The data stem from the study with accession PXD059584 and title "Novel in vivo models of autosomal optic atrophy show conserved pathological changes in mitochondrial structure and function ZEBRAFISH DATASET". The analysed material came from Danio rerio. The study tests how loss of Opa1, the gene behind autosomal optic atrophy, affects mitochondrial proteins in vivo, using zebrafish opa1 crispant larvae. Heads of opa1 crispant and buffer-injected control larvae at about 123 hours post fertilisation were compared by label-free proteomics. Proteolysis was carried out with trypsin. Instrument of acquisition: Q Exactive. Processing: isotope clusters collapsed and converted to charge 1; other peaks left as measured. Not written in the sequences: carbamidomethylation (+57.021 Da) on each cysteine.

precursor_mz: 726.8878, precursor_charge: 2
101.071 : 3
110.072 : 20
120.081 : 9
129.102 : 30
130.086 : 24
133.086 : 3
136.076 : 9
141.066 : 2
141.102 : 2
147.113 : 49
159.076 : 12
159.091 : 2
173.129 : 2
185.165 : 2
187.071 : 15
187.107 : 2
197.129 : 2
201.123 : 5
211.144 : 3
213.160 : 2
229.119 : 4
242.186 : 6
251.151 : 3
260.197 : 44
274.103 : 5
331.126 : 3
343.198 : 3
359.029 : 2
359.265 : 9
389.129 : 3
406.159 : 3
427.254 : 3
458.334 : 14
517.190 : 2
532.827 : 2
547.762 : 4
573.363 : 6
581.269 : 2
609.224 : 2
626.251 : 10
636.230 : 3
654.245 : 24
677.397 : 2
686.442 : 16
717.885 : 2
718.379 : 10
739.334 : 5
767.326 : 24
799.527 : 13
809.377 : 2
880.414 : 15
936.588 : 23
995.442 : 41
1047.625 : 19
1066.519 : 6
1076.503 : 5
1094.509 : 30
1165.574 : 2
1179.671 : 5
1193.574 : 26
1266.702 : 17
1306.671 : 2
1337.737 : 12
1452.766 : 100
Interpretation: DASDQHIIDVVLK
Certainty: 99%
Molecular formula: C63H105N17O22
Precursor mass error: -0.7 ppm
Backbone bonds with an ion: 12 of 12
Source protein: Collagen alpha-2(IX) chain precursor (col9a2, Q1LXU2)
Location: 519-531
Species: Danio rerio
Fragment assignments:
101.07: immonium Q
110.07: immonium H
129.10: y1-H2O
130.09: y1-NH3
147.11: y1
159.08: a2
185.17: int(VL-CO)
187.07: b2
201.12: int(ID-CO)
213.16: int(VL)
229.12: int(ID)
242.19: y2-H2O
251.15: int(HI)
260.20: y2
274.10: b3
331.13: int(SDQ)
359.27: y3
389.13: b4
427.25: int(IDVV)
458.33: y4
517.19: b5
532.83: y9++
547.76: b10++
573.36: y5
626.25: a6
636.23: b6-H2O
654.25: b6
686.44: y6
717.89: prec-H2O++
718.38: prec-NH3++
739.33: a7
767.33: b7
799.53: y7
880.41: b8
936.59: y8
995.44: b9
1047.63: y9-NH3
1066.52: a10
1076.50: b10-H2O
1094.51: b10
1179.67: y10
1193.57: b11
1266.70: y11
1306.67: b12
1337.74: y12
1452.77: prec